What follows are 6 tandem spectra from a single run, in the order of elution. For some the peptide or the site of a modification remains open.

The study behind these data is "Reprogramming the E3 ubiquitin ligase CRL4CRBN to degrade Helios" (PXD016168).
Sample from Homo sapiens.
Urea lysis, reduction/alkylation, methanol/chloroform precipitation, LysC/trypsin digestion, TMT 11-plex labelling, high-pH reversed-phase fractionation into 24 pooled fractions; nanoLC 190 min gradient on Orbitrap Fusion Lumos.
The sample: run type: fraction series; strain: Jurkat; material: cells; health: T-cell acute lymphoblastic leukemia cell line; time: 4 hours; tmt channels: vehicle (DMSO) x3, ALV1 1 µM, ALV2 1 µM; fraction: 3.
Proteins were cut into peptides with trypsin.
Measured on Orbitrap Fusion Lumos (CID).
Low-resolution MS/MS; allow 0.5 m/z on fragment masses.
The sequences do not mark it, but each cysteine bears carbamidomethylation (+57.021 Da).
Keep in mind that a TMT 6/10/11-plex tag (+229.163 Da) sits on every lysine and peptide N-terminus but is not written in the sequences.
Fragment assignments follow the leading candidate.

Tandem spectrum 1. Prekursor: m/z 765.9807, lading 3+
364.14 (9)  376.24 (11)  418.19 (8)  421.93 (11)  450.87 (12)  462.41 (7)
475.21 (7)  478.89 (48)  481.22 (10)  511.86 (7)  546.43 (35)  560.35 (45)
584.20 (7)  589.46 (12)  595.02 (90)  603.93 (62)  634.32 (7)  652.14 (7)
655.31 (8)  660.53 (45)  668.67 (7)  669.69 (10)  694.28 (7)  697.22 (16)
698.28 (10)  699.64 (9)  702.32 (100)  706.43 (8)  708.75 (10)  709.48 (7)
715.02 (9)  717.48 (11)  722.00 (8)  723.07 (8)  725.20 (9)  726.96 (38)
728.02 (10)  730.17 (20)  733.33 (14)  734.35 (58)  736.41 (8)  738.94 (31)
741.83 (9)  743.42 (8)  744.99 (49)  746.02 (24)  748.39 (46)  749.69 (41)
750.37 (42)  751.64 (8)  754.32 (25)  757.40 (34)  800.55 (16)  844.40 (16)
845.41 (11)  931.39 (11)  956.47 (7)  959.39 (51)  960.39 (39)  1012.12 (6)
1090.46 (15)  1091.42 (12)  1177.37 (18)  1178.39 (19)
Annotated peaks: y(6) (697.22) | y(7) +F (844.40) | y(8) +N[+0.9840] (959.39) | y(9) +M (1090.46) | y(10) +S (1177.37) | y(10)++ (589.46) | y(12)++ +GY (699.64) | b(3) +GGH (481.22) | b(5)++ +MD (364.14) | b(6)++ +D (421.93) | b(8) +GG (956.47) | b(8)++ (478.89) | b(9)++ +Y (560.35) | b(10)++ +S (603.93) | b(11)++ +M (669.69) | b(12)++ +N[+0.9840] (726.96) | b(13)++ +F (800.55) | y(4)-H2O (418.19) | a(4) (584.20) | y(7) isotope (845.41) | y(8) isotope (960.39) | y(9) isotope (1091.42)
Assignment: GGHMDDGGYSMN[+0.9840]FNM[+15.9949]SSSR
P(correct): 0.95

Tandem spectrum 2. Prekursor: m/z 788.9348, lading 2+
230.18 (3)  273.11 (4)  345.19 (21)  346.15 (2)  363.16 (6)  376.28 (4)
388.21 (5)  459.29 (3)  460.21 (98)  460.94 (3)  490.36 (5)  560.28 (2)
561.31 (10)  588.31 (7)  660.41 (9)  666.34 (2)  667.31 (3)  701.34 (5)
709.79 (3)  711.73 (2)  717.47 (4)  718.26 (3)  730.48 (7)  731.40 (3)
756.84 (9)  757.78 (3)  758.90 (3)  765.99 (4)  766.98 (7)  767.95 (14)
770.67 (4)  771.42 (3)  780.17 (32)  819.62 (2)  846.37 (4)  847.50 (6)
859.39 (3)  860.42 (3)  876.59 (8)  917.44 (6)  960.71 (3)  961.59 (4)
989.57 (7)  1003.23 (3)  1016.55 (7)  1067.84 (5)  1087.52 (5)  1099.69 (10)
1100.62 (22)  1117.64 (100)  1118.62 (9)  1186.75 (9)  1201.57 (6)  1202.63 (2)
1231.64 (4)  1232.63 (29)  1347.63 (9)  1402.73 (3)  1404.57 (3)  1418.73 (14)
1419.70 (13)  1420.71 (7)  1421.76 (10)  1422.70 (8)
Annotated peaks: y(1) +K (376.28) | y(2) +N (490.36) | y(3) +A (561.31) | y(4) +V (660.41) | y(6) +SE (876.59) | y(7) +L (989.57) | y(8) +Q (1117.64) | y(9) +N[+0.9840] (1232.63) | b(1) +D (345.19) | b(2) +N[+0.9840] (460.21) | b(3) +Q (588.31) | b(4) +L (701.34) | b(6) +SE (917.44) | b(7) +V (1016.55) | b(8) +A (1087.52) | b(9) +N (1201.57) | y(6)-NH3 (859.39) | y(8)-H2O (1099.69) | y(8)-NH3 (1100.62) | a(3) (560.28) | precursor-H2O++ (780.17) | y(8) isotope (1118.62) | b(9) isotope (1202.63)
Assignment: DN[+0.9840]QLSEVANK
P(correct): 0.80
Runners-up: DNQ[+0.9840]LSEVANK, 0.15

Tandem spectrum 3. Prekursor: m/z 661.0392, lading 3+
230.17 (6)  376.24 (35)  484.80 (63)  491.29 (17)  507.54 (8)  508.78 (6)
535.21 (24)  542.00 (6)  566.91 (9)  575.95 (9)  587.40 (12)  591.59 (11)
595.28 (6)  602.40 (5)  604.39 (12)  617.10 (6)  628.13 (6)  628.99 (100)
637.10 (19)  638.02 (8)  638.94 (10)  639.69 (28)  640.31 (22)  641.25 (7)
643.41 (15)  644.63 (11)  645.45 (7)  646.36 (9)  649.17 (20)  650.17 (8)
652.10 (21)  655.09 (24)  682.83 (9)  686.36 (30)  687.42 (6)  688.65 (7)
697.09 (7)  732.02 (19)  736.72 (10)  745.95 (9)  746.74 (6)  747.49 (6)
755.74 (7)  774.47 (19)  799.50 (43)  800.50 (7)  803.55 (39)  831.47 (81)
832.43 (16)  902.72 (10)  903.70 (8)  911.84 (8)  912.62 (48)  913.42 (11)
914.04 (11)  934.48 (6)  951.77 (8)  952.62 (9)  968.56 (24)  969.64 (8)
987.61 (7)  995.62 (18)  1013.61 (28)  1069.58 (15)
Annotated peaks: y(1) +K (376.24) | y(2) +D (491.29) | y(5) +DS[-18.0106]V (774.47) | y(6) +G (831.47) | y(7) +H (968.56) | y(7)++ (484.80) | y(8) +T (1069.58) | y(8)++ (535.21) | y(12)++ (747.49) | b(3) +EEV (587.40) | b(4) +V (686.36) | b(5) +L (799.50) | b(6) +L (912.62) | b(7) +T (1013.61) | b(7)++ (507.54) | b(8)++ +H (575.95) | b(9)++ +G (604.39) | b(12)++ +DS[-18.0106]V (745.95) | b(13)++ +D (803.55) | b(7)-H2O (995.62) | b(8)-H2O++ (566.91) | precursor-H2O+++ (655.09) | b(5) isotope (800.50) | y(6) isotope (832.43) | b(6) isotope (913.42) | y(7) isotope (969.64)
Assignment: EEVVLLTHGDS[-18.0106]VDK
P(correct): 0.45
Runners-up: EEVVLLTHGD[-18.0106]SVDK, 0.40

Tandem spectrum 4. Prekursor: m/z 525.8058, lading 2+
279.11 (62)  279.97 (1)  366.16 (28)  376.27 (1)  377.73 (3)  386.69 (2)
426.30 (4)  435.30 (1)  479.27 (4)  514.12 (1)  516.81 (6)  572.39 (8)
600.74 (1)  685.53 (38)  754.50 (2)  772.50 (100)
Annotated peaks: y(2) +PY (279.11) | y(3) +S (366.16) | y(4) +I (479.27) | b(4) (572.39) | b(5) +I (685.53) | b(6) +S (772.50) | b(6)-H2O (754.50) | precursor-H2O++ (516.81)
Assignment: SVGVISPY
P(correct): 0.85

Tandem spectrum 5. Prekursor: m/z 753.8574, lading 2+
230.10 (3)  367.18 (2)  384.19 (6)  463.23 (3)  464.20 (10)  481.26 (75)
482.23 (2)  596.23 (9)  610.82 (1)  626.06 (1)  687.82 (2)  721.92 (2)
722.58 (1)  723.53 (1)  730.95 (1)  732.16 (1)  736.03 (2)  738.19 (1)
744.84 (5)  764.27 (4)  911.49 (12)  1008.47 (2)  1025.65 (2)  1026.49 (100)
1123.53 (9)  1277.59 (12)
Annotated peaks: y(2) +PN (230.10) | y(4) +PG (384.19) | y(5) +P (481.26) | y(6) +D (596.23) | b(5) (764.27) | b(6) +F (911.49) | b(7) +D (1026.49) | b(8) +P (1123.53) | b(10) +PG (1277.59) | y(4)-NH3 (367.18) | y(5)-H2O (463.23) | y(5)-NH3 (464.20) | b(7)-H2O (1008.47) | precursor-H2O++ (744.84) | y(5) isotope (482.23)
Assignment: FGNSEFDPPGPN
P(correct): 0.90

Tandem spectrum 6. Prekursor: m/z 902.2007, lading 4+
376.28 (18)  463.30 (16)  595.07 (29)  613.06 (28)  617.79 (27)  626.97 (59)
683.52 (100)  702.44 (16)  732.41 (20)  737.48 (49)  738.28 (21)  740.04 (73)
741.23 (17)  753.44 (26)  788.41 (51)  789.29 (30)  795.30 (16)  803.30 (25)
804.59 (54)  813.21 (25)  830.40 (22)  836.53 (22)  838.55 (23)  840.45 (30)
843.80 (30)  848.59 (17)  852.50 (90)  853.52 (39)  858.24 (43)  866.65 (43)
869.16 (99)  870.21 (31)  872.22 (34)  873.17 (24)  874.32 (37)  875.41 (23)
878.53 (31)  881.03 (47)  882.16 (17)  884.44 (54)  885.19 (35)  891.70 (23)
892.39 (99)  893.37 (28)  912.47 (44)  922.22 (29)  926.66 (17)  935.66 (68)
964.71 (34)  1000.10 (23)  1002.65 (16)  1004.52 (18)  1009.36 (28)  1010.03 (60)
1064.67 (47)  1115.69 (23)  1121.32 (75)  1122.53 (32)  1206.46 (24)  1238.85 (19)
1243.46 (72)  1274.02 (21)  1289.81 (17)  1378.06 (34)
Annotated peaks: y(1) +K (376.28) | y(2) +S (463.30) | y(13)+++ (595.07) | y(14)++ +S (935.66) | y(15)++ +E (1000.10) | y(16)++ +E (1064.67) | y(17)++ +L (1121.32) | y(20)++ +SHL (1289.81) | y(23)+++ +ESP (964.71) | b(8) (1115.69) | b(9)++ +H (626.97) | b(10)++ +L (683.52) | b(11)++ +L (740.04) | b(12)++ +E (804.59) | b(13)++ +E (869.16) | b(14)++ +S (912.47) | b(16)++ +PP (1009.36) | b(20)++ (1238.85) | y(14)-H2O++ (926.66) | y(13)++ or y(21)+++ (892.39)
Assignment: PIFQESPSHLLEESPPNPCSEQLHCSK
P(correct): 0.99